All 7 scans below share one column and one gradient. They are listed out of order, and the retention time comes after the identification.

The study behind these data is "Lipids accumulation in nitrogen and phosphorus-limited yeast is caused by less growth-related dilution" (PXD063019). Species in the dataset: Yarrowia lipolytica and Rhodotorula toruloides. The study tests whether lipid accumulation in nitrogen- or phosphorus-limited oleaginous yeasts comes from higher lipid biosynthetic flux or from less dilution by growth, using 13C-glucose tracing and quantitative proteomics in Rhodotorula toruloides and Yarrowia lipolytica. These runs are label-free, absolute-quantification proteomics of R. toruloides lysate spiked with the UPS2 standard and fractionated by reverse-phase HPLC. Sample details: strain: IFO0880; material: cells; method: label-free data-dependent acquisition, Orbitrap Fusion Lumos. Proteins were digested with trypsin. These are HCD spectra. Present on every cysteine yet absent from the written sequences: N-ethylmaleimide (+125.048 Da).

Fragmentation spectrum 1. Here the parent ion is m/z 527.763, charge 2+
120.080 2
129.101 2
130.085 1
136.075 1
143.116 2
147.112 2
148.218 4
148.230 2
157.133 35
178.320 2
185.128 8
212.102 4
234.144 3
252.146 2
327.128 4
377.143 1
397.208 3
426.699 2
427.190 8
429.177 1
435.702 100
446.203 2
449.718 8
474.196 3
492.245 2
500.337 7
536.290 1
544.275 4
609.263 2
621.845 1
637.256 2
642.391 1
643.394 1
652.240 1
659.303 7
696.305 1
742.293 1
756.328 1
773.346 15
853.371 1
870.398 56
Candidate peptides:
1. ALPNDFYSK (99%)
Peak annotations:
120.080	Imm-F
129.101	y_1-H2O
130.085	y_1-NH3
136.075	Imm-Y
147.112	y_1
157.133	a_2
185.128	b_2
212.102	int. PN
234.144	y_2
327.128	int. PND
377.143	int. NDF
397.208	y_3
426.699	y_7-H2O++
427.190	y_7-NH3++
435.702	y_7++
474.196	int. PNDF
492.245	y_8++
544.275	y_4
637.256	int. PNDFY
659.303	y_5
756.328	y_6-NH3
773.346	y_6
853.371	y_7-NH3
870.398	y_7
Eluted at 43.4 min

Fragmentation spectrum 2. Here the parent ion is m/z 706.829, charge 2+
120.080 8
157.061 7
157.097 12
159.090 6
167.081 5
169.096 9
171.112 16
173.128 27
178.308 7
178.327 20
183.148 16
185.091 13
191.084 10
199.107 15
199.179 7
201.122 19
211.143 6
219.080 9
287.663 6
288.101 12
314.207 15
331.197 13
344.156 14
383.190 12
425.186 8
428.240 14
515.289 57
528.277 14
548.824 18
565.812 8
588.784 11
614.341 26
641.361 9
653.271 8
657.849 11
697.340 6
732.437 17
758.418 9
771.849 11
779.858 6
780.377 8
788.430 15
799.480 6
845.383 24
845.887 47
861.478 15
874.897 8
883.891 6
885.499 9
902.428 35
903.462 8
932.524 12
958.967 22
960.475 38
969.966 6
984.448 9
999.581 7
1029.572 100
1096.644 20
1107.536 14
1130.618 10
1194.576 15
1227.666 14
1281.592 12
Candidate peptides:
1. MSSFGDFIALSHT (99%)
Peak annotations:
120.080	Imm-F
191.084	a_2
219.080	b_2
288.101	b_3-H2O
344.156	y_3
528.277	y_5
588.784	y_11-H2O++
641.361	y_6
788.430	y_7
903.462	y_8
960.475	y_9
1107.536	y_10
1194.576	y_11
Eluted at 79.7 min

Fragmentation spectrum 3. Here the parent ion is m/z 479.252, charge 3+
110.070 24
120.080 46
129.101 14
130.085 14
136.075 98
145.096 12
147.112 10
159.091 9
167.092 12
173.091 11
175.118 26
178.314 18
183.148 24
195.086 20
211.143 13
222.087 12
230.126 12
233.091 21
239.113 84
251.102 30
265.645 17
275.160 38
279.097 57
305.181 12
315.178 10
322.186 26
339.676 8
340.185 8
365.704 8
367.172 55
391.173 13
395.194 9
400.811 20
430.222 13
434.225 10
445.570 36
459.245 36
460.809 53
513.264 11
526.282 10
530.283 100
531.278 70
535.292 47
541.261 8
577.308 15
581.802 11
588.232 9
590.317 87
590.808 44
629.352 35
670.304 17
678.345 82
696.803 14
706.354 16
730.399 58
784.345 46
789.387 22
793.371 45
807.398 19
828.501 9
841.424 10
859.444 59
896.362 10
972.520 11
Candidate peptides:
1. THQPIETVAHFR (99%)
Peak annotations:
110.070	Imm-H
120.080	Imm-F
175.118	y_1
183.148	int. PI-CO
211.143	int. PI
230.126	y_3++
239.113	b_2
265.645	y_4++
315.178	y_5++
322.186	y_2
340.185	int. PIE
365.704	y_6++
367.172	b_3
395.194	b_7-H2O++
430.222	y_7++
445.570	y_11+++
459.245	y_3
526.282	y_9-H2O++
530.283	y_4
535.292	y_9++
577.308	b_5
590.317	y_10-H2O++
590.808	y_10-NH3++
629.352	y_5
706.354	b_6
730.399	y_6
789.387	b_7-H2O
807.398	b_7
841.424	y_7-H2O
859.444	y_7
972.520	y_8
Eluted at 35.6 min

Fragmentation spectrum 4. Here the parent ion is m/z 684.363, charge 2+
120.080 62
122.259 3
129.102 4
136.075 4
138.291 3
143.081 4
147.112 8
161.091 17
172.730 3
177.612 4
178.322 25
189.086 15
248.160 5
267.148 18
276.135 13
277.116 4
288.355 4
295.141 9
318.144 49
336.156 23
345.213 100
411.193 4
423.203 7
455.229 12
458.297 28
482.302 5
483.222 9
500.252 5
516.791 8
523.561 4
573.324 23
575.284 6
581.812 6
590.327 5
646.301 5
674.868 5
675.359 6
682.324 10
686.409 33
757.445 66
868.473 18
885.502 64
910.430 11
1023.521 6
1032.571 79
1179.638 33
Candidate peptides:
1. TSFFQALN(deam)IPTK (99%)
Peak annotations:
120.080	Imm-F
129.102	y_1-H2O
147.112	y_1
161.091	a_2
189.086	b_2
248.160	y_2
267.148	int. FF-CO
276.135	int. FQ
295.141	int. FF
318.144	b_3-H2O
336.156	b_3
345.213	y_3
423.203	int. FFQ
455.229	a_4
458.297	y_4
483.222	b_4
516.791	y_9++
573.324	y_5
581.812	y_10-NH3++
590.327	y_10++
675.359	prec-H2O++
682.324	b_6
686.409	y_6
757.445	y_7
868.473	y_8-NH3
885.502	y_8
910.430	b_8
1023.521	b_9
1032.571	y_9
1179.638	y_10
Eluted at 80.7 min

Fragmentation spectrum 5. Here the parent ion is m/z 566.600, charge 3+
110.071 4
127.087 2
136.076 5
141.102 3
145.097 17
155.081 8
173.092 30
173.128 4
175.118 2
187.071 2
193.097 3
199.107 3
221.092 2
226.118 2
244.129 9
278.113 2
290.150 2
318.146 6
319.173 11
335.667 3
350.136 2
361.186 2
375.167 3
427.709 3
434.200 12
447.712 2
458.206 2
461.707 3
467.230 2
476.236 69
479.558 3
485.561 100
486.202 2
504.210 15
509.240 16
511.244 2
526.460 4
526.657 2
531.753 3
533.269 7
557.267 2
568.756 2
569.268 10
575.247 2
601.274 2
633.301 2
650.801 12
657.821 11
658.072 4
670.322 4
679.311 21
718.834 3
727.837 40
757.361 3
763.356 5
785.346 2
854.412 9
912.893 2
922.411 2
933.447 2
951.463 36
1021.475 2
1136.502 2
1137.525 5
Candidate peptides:
1. TAAPGYGEPPSHVN(deam)GSR (99%)
Peak annotations:
110.071	Imm-H
136.076	Imm-Y
145.097	a_2
155.081	b_2-H2O
173.092	b_2
175.118	y_1
187.071	int. GE
193.097	int. GY-CO
221.092	int. GY
226.118	b_3-H2O
244.129	b_3
278.113	int. GYG
318.146	int. PGY
319.173	y_3
335.667	y_6++
350.136	int. YGE
375.167	int. PGYG
427.709	y_8++
434.200	y_4
467.230	y_9-H2O++
476.236	y_9++
485.561	y_14+++
504.210	int. PGYGE
509.240	y_15+++
531.753	y_10-H2O++
533.269	y_5
569.268	y_11++
633.301	int. PPSHVN(deam)
650.801	y_12++
670.322	y_6
679.311	y_13++
727.837	y_14++
757.361	y_7
763.356	y_15++
854.412	y_8
933.447	y_9-H2O
951.463	y_9
1137.525	y_11
Eluted at 27.3 min

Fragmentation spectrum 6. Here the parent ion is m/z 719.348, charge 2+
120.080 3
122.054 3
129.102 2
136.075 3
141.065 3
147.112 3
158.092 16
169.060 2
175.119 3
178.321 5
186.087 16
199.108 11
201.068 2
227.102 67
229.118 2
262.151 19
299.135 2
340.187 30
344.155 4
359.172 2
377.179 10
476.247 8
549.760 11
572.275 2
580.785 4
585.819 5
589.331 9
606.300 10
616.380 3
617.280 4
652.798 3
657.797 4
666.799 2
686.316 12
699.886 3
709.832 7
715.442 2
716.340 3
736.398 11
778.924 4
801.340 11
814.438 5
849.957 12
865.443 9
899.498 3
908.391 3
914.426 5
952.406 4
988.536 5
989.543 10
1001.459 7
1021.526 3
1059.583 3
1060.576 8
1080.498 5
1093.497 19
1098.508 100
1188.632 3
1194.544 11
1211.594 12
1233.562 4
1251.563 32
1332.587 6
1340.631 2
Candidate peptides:
1. PEIPSLDNFYDK (99%)
Peak annotations:
120.080	Imm-F
129.102	y_1-H2O
136.075	Imm-Y
147.112	y_1
199.108	a_2
227.102	b_2
229.118	int. LD
340.187	b_3
549.760	y_9++
572.275	y_4
606.300	y_10++
686.316	y_5
801.340	y_6
914.426	y_7
1001.459	y_8
1080.498	y_9-H2O
1098.508	y_9
1211.594	y_10
1340.631	y_11
Eluted at 64.9 min

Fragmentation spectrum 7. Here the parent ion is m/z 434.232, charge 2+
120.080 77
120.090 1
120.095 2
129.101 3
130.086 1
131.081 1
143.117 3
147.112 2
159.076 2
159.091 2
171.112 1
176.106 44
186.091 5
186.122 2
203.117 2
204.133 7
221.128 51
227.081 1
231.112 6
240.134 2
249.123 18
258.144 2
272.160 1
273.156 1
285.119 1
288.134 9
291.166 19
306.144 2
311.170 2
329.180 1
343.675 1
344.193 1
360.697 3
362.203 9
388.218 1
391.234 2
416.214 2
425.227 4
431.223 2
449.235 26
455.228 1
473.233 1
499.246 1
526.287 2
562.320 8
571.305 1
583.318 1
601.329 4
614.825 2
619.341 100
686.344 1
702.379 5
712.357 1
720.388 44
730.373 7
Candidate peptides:
1. FTGLSASGK (99%)
Peak annotations:
120.080	Imm-F
129.101	y_1-H2O
130.086	y_1-NH3
131.081	int. TG-CO
143.117	int. GL-CO
147.112	y_1
159.076	int. TG
171.112	int. GL
186.122	y_2-H2O
204.133	y_2
221.128	a_2
231.112	b_2-H2O
240.134	int. GLS-H2O
249.123	b_2
258.144	int. GLS
272.160	int. TGL
273.156	y_3-H2O
288.134	b_3-H2O
291.166	y_3
306.144	b_3
329.180	int. GLSA
344.193	y_4-H2O
360.697	y_8++
362.203	y_4
425.227	prec-H2O++
431.223	y_5-H2O
449.235	y_5
562.320	y_6
601.329	y_7-H2O
619.341	y_7
702.379	y_8-H2O
720.388	y_8
Eluted at 29.3 min